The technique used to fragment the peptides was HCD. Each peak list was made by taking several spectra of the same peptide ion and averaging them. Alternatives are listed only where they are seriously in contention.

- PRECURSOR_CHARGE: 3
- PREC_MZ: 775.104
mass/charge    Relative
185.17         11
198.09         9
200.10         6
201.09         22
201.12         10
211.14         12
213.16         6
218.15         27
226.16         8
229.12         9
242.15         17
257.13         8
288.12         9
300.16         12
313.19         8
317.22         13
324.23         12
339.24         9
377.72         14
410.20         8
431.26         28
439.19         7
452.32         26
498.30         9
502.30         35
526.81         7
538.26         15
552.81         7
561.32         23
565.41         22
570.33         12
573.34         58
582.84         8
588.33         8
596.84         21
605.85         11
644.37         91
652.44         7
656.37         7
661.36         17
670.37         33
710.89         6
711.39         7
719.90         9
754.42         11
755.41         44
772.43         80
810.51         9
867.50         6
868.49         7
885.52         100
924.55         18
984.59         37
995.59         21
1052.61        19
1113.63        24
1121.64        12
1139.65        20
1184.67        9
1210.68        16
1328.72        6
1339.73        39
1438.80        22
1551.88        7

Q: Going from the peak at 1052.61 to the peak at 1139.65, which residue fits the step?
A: The gap equals 87.04 and corresponds to serine (S), which has a residue mass of 87.03.

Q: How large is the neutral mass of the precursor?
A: Taking the proton mass 1.00728 off the m/z and then multiplying by 3 gives 2322.290 Da.

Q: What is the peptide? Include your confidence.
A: KPLIISGTNAGSAEVIQAAANVAK (confidence 0.99)

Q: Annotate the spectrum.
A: 185.17 -> int VI-CO, 200.10 -> int QA, 201.09 -> int AE, 201.12 -> y(2)-NH3, 211.14 -> int PL, 213.16 -> int VI, 218.15 -> y(2), 226.16 -> b(2), 229.12 -> int EV, 242.15 -> int IQ, 257.13 -> int AAN, 288.12 -> int SAE, 300.16 -> int AEV, 313.19 -> int IQA, 317.22 -> y(3), 324.23 -> int PLI, 339.24 -> b(3), 431.26 -> y(4), 452.32 -> b(4), 498.30 -> b(10)^2+, 502.30 -> y(5), 526.81 -> b(11)^2+, 561.32 -> b(12)-H2O^2+, 565.41 -> b(5), 570.33 -> b(12)^2+, 573.34 -> y(6), 596.84 -> b(13)-H2O^2+, 605.85 -> b(13)^2+, 644.37 -> y(7), 652.44 -> b(6), 661.36 -> b(14)-H2O^2+, 670.37 -> b(14)^2+, 710.89 -> b(15)-H2O^2+, 711.39 -> b(15)-NH3^2+, 719.90 -> b(15)^2+, 755.41 -> y(8)-NH3, 772.43 -> y(8), 810.51 -> b(8), 868.49 -> y(9)-NH3, 885.52 -> y(9), 924.55 -> b(9), 984.59 -> y(10), 995.59 -> b(10), 1052.61 -> b(11), 1113.63 -> y(11), 1121.64 -> b(12)-H2O, 1139.65 -> b(12), 1184.67 -> y(12), 1210.68 -> b(13), 1328.72 -> y(14), 1339.73 -> b(14), 1438.80 -> b(15), 1551.88 -> b(16)

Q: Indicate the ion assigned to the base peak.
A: At m/z 885.52: y(9), corresponding to the last 9 residues (IQAAANVAK), charge 1+.

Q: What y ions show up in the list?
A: y2, y3, y4, y5, y6, y7, y8, y9, y10, y11, y12 and y14.

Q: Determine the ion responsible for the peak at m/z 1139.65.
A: Peak m/z 1139.65 -> b(12): the first 12 residues (KPLIISGTNAGS), charge 1+.

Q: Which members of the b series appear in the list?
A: b2, b3, b4, b5, b6, b8, b9, b10, b11, b12, b13, b14, b15 and b16.